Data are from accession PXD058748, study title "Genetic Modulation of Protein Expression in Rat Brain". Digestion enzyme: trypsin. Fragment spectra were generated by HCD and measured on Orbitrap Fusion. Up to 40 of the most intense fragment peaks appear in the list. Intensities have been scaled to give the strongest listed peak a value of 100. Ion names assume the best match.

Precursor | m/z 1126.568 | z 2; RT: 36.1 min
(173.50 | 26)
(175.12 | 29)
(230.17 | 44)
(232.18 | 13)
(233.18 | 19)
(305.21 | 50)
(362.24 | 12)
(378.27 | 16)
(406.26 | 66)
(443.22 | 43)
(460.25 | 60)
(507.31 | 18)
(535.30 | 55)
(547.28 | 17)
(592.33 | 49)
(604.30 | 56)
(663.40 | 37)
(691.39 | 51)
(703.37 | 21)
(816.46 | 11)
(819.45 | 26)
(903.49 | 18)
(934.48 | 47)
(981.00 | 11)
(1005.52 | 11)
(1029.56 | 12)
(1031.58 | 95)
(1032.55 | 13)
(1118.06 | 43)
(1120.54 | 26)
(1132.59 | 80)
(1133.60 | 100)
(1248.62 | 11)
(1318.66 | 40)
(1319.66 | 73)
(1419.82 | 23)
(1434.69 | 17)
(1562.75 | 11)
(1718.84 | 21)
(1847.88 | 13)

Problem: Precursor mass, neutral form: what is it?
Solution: It comes to 2251.121 Da, via (m/z − 1.00728) × 2.

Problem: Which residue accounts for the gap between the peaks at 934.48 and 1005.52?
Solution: Observed 71.04, residue mass 71.04, matched to alanine (A).

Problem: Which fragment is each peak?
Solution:
175.12	y1+
460.25	y4+
547.28	y5+
604.30	y6+
703.37	y7+
816.46	y8+
903.49	y9+
1132.59	y11+
1318.66	y13+
406.26	b1+
535.30	b2+
592.33	b3+
691.39	b4+
819.45	b5+
934.48	b6+
1005.52	b7+
1120.54	b8+
443.22	y4-NH3+
378.27	a1+
507.31	a2+
663.40	a4+
1118.06	precursor-NH3++
305.21	cleaved tag
1133.60	y11+ M+1

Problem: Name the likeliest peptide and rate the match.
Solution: [TMTpro]-TEGVQDADTQSLVGSPSTR 0.99

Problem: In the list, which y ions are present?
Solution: y1, y4, y5, y6, y7, y8, y9, y11 and y13.

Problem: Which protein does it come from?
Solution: Rho guanine nucleotide exchange factor 12 (Arhgef12, Q5BMA6), residues 327 to 345.

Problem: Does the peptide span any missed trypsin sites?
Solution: No site was missed.